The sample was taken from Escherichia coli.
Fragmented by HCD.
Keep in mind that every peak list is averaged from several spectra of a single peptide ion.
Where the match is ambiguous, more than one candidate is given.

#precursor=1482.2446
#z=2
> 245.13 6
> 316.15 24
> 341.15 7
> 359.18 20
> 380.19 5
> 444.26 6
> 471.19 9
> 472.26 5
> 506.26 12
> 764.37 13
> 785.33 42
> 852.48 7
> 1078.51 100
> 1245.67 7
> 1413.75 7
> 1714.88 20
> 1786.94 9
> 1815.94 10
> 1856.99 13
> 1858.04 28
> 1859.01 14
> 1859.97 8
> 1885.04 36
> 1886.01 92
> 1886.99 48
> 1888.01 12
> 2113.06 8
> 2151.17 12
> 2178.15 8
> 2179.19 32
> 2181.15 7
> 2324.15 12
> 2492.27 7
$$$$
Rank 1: LMNLPAPN[Deamidated]PEAPREGVVVPPVPDQEPEA
ID confidence: good, 90%
Mods: deamidation on N8 | Chemical formula: C131H207N33O43S | Intensity explained: 69% | Cleavages seen: 9 of 27 | Source protein: Acetyl-coenzyme A carboxylase carboxyl transferase subunit beta (accD, P0A9Q5) | Stretches of unproven order: L1-M2, P5-A6, P7-E10, A11-V17, P19-V21, P22-E25, P26-A28
Annotated peaks:
245.13	b2
316.15	y3
341.15	int(PDQ)
359.18	b3
444.26	a4
472.26	b4
506.26	int(PPVPD)
785.33	y7
1078.51	b10
1786.94	b17
1886.01	b18
1886.99	b18 isotope
1888.01	b18 2nd isotope
2151.17	a21
2179.19	b21
2324.15	y22
2492.27	y24